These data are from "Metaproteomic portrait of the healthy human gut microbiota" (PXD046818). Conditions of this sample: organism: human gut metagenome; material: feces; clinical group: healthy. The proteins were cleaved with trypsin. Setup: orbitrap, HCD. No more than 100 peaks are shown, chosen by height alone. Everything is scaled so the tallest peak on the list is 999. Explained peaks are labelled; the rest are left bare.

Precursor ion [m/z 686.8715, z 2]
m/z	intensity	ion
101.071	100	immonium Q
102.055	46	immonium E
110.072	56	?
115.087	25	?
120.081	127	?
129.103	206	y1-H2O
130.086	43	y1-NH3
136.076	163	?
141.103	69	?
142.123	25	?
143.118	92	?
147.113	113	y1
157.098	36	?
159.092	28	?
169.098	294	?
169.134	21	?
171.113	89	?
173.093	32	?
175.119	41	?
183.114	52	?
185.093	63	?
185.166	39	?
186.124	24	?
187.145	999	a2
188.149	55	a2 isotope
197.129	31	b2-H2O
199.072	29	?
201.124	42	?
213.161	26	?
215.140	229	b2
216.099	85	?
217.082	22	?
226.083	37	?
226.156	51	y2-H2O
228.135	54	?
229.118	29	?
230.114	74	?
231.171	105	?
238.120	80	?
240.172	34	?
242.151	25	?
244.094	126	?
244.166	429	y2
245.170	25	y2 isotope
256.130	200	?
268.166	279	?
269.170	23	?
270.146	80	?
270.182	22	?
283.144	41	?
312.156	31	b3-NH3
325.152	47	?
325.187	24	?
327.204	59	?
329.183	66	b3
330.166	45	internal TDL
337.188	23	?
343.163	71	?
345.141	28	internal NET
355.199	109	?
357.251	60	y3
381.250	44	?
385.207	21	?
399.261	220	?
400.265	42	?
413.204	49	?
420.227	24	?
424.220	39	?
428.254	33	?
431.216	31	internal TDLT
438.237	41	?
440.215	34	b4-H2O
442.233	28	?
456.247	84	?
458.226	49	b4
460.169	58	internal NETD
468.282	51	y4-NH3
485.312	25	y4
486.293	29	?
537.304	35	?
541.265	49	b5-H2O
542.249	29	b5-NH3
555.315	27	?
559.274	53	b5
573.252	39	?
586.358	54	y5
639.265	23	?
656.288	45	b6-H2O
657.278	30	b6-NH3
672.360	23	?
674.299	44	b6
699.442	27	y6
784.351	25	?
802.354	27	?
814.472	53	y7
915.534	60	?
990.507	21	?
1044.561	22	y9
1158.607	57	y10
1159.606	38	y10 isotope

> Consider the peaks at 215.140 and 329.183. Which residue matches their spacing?
Subtraction gives 114.043, which matches the residue mass of asparagine (N) (114.043).

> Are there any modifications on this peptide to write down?
Modifications to report: none.

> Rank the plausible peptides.
* TLNETDLTQIPK [99%]

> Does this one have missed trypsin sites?
No.

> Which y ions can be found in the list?
y1, y2, y3, y4, y5, y6, y7, y9 and y10.